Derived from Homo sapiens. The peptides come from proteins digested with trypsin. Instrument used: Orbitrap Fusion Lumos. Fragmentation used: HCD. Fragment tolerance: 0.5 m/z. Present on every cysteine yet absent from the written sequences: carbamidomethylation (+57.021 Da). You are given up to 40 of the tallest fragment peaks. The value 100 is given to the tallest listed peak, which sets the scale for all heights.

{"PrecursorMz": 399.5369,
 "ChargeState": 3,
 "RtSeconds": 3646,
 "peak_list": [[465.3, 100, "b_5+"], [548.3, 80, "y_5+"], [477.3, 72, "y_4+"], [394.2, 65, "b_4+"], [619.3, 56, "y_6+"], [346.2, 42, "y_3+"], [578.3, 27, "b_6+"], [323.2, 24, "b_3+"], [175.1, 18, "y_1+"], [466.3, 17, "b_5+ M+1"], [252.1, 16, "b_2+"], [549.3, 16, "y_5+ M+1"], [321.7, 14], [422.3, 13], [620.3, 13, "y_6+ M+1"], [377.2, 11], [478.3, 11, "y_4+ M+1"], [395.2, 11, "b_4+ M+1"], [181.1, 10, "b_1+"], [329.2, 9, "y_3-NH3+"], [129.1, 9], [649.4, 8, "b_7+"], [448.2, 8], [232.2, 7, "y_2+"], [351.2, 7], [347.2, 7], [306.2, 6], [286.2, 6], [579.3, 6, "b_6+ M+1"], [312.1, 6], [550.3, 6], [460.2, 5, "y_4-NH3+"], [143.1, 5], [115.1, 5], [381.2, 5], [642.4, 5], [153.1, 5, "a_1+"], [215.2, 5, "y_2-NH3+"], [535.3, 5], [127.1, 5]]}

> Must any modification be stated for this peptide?
Yes, it is modified: carbamylation on the N-terminus.

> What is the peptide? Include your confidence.
(+43.01)-HAAAALAAMNGR (probable)

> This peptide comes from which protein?
Cytotoxic granule associated RNA binding protein TIA1 (TIA1, P31483), residues 58 to 69.

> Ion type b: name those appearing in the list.
b1, b2, b3, b4, b5, b6 and b7.

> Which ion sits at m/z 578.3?
For m/z 578.3, the assignment is b_6+: the first 6 residues (HAAAAL), charge 1+.

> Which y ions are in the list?
y1, y2, y3, y4, y5 and y6.